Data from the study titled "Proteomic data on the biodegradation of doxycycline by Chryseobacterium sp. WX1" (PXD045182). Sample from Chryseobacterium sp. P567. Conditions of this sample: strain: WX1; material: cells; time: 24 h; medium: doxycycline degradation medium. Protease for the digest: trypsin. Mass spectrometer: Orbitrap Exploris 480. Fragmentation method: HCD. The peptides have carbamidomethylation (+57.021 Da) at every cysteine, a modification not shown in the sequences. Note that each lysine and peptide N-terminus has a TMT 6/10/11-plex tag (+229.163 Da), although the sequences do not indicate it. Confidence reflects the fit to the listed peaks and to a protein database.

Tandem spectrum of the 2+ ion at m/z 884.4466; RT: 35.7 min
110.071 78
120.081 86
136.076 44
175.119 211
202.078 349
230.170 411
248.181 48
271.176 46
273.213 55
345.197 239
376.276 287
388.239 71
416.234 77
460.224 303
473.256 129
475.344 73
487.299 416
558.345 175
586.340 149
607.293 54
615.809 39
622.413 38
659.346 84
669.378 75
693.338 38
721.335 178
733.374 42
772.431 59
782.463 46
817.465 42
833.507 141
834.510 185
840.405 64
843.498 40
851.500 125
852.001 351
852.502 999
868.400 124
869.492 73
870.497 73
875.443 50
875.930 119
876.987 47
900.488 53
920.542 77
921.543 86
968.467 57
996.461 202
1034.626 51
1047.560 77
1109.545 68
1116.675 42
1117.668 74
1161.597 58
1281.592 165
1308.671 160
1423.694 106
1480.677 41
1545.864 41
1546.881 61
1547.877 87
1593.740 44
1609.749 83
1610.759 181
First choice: DDFNFQIGDAQIR - 99%
PTMs: only the fixed ones
Explained intensity: 43%
Cleavages seen: 10 of 12
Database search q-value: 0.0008
Protein: TonB-dependent receptor (EU348_13500, A0A411DP47)
Observed mass: 1766.879 Da
Order not fixed by the main ion series: G8-D9, A10-Q11
Peak assignments:
mz,ion
120.081,imm(F)
175.119,y1
230.170,intact tag
271.176,y2-NH3
345.197,b1
460.224,b2
487.299,y4
607.293,b3
659.346,y6
693.338,a4
721.335,b4
772.431,y7
840.405,a5
868.400,b5
875.443,precursor-H2O++
875.930,precursor-NH3++
900.488,y8
968.467,a6
996.461,b6
1047.560,y9
1109.545,b7
1161.597,y10
1281.592,b9
1308.671,y11
1423.694,y12
1480.677,b11
Apparently also in the isolation window: DAGIM(ox)LSPNFVK (2+, m/z 883.50): y1 376.276, b2 416.234, b3 473.256, y2 475.344, b4 586.340, y3 622.413, b5 733.374, y5 833.507, y6 920.542